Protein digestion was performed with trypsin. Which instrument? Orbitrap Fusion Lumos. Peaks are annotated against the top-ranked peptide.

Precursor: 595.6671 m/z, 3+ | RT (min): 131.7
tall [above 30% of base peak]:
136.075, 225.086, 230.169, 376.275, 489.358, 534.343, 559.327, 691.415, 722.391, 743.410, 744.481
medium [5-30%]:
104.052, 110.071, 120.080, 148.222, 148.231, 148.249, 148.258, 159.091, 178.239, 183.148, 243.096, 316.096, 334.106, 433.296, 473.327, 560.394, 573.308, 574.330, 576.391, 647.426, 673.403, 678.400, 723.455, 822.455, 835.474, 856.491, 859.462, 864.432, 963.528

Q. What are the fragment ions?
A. 104.052 -> Imm-M; 136.075 -> Imm-Y; 230.169 -> tag ion; 316.096 -> internal MDS-H2O; 334.106 -> internal MDS; 376.275 -> y1; 489.358 -> y2; 559.327 -> b3; 576.391 -> y3; 673.403 -> y4-H2O; 691.415 -> y4; 722.391 -> b4; 822.455 -> y5; 835.474 -> b5; 963.528 -> b6

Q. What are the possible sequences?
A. {"(+229.16)-N(+0.98)TLYLQMDSLK(+229.16)": "98%"}

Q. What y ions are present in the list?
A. y1, y2, y3, y4 and y5.